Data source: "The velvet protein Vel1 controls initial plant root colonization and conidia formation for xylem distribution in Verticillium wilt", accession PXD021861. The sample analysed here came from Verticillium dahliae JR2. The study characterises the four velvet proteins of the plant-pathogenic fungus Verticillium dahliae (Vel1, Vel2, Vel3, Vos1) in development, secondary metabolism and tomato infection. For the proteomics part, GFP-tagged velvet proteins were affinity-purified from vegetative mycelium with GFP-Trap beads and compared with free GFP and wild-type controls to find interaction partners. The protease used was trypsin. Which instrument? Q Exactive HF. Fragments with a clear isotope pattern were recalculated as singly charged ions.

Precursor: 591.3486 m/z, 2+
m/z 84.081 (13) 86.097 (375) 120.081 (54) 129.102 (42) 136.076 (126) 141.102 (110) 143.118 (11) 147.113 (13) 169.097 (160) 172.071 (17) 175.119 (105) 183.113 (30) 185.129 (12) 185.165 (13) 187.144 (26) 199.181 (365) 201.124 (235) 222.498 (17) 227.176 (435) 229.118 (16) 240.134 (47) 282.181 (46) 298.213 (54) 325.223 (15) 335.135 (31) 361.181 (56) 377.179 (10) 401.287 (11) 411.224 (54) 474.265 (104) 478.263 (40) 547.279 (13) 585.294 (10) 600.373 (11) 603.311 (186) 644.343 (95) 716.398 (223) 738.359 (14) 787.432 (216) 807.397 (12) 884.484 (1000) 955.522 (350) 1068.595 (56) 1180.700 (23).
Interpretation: ILAPAIELGER [0.99]
Chemical formula: C53H92N14O16 | Monoisotopic mass: 1180.6816 Da | Mass error: +0.9 ppm | Backbone bonds with an ion: 9 of 10 | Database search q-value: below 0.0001 | Measured neutral mass: 1180.683 Da
Peak assignments: L/I immonium = 86.097, int. AP-CO = 141.102, int. AP = 169.097, y1 = 175.119, int. LA = 185.129, a2 = 199.181, b2 = 227.176, int. APA = 240.134, int. LAP = 282.181, b3 = 298.213, y3 = 361.181, int. PAIE = 411.224, y4 = 474.265, y9²⁺ = 478.263, y5-H2O = 585.294, y5 = 603.311, y6 = 716.398, y7 = 787.432, y8 = 884.484, y9 = 955.522, y10 = 1068.595